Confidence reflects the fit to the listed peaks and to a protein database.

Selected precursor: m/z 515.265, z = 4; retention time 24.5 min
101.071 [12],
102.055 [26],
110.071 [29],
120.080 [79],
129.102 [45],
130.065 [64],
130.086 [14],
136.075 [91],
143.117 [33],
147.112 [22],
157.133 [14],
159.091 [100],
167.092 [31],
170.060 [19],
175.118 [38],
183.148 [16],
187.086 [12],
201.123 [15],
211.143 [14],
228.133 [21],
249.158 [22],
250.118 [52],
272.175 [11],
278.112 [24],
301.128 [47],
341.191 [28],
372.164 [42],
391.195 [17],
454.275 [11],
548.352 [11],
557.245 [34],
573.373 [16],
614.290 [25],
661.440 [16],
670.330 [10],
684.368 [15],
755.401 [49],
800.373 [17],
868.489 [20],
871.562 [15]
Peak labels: {"147.112": "y1", "341.191": "y2", "454.275": "y3", "684.368": "y5", "755.401": "y6", "868.489": "y7", "301.128": "b2", "372.164": "b3", "614.290": "b5", "800.373": "b6", "129.102": "y1-H2O", "130.086": "y1-NH3", "228.133": "internal-LN", "250.118": "internal-NY-CO", "278.112": "internal-NY", "391.195": "internal-LNY", "102.055": "imm E", "110.071": "imm H", "136.075": "imm Y", "159.091": "imm W"}
First choice: YHAIEWLNYIATELH(+57.02)K [0.90]
Calculated monoisotopic mass: 2057.0371 Da | Bonds covered: 10 of 15 | Observed mass: 2057.031 Da

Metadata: Protein cleavage by trypsin. The peptide ions were fragmented by HCD; the mass spectrometer was Q Exactive HF.